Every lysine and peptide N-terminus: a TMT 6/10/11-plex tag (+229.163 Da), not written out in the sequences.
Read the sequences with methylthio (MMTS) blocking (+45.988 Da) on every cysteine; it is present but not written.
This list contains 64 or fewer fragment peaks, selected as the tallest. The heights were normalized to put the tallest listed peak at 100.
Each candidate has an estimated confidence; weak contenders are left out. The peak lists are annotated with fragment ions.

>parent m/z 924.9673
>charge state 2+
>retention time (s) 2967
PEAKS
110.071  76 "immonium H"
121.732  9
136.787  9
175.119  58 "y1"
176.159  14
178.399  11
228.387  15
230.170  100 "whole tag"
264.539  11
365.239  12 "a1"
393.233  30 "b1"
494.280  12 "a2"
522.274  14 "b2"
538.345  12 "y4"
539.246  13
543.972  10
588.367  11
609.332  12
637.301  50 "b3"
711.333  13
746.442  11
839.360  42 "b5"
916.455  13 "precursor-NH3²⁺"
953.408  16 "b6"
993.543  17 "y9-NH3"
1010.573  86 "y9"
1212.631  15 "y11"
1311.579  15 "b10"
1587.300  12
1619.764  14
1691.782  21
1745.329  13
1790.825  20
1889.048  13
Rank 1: YEDSN[+0.9840]NLGTSHLLR, 99%
PTMs: deamidation on N5
Monoisotopic mass: 1847.9216 Da
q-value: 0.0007
Observed mass: 1847.920 Da

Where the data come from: In terms of species, the sample is from Oryctolagus cuniculus. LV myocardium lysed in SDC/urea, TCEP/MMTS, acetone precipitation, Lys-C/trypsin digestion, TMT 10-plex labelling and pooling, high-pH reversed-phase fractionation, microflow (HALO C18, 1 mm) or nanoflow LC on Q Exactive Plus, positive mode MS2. Experimental condition: strain: New Zealand White; material: left ventricular myocardium; tmt channels: daunorubicin-treated and saline control, 3 animals each. Cleaved with trypsin. The peptide ions were fragmented by HCD.